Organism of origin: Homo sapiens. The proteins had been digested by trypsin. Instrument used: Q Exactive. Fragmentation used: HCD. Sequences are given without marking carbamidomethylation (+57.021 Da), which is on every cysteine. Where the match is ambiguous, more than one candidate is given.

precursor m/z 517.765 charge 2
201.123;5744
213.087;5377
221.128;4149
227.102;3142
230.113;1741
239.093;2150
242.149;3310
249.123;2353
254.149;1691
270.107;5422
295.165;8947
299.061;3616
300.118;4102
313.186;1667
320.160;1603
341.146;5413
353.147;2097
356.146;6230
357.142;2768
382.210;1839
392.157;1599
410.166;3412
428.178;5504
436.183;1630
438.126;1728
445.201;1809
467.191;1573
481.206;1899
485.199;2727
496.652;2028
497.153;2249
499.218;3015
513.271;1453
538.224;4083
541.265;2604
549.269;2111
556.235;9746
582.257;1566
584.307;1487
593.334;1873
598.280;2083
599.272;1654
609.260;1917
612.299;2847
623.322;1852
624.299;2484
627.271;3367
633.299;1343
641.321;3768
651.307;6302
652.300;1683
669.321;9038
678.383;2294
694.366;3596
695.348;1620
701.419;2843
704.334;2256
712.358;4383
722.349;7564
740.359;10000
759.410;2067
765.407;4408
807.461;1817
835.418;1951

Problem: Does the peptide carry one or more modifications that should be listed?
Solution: None to report.

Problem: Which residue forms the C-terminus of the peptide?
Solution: Y (tyrosine).

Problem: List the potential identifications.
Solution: AGPDSAGIALY, 0.99

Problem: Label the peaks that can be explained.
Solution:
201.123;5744 [none]
213.087;5377 [none]
221.128;4149 [none]
227.102;3142 [none]
230.113;1741 [none]
239.093;2150 [none]
242.149;3310 [int(AGI)]
249.123;2353 [none]
254.149;1691 [none]
270.107;5422 [int(GPD)]
295.165;8947 [y2]
299.061;3616 [none]
300.118;4102 [int(PDS)]
313.186;1667 [int(AGIA)]
320.160;1603 [none]
341.146;5413 [b4]
353.147;2097 [none]
356.146;6230 [none]
357.142;2768 [int(GPDS)]
382.210;1839 [none]
392.157;1599 [none]
410.166;3412 [b5-18]
428.178;5504 [b5]
436.183;1630 [none]
438.126;1728 [none]
445.201;1809 [none]
467.191;1573 [none]
481.206;1899 [b6-18]
485.199;2727 [none]
496.652;2028 [none]
497.153;2249 [none]
499.218;3015 [b6]
513.271;1453 [none]
538.224;4083 [b7-18]
541.265;2604 [int(PDSAGI)]
549.269;2111 [none]
556.235;9746 [b7]
582.257;1566 [none]
584.307;1487 [none]
593.334;1873 [none]
598.280;2083 [none]
599.272;1654 [none]
609.260;1917 [none]
612.299;2847 [none]
623.322;1852 [none]
624.299;2484 [none]
627.271;3367 [none]
633.299;1343 [none]
641.321;3768 [none]
651.307;6302 [b8-18]
652.300;1683 [none]
669.321;9038 [b8]
678.383;2294 [none]
694.366;3596 [none]
695.348;1620 [none]
701.419;2843 [none]
704.334;2256 [none]
712.358;4383 [a9]
722.349;7564 [b9-18]
740.359;10000 [b9]
759.410;2067 [none]
765.407;4408 [none]
807.461;1817 [none]
835.418;1951 [none]

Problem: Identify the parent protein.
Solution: Histone-arginine methyltransferase CARM1 (CARM1, Q86X55), residues 62 to 72.

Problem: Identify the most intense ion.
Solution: m/z 740.359 is identified as b9, representing the first 9 residues (AGPDSAGIA), charge 1+.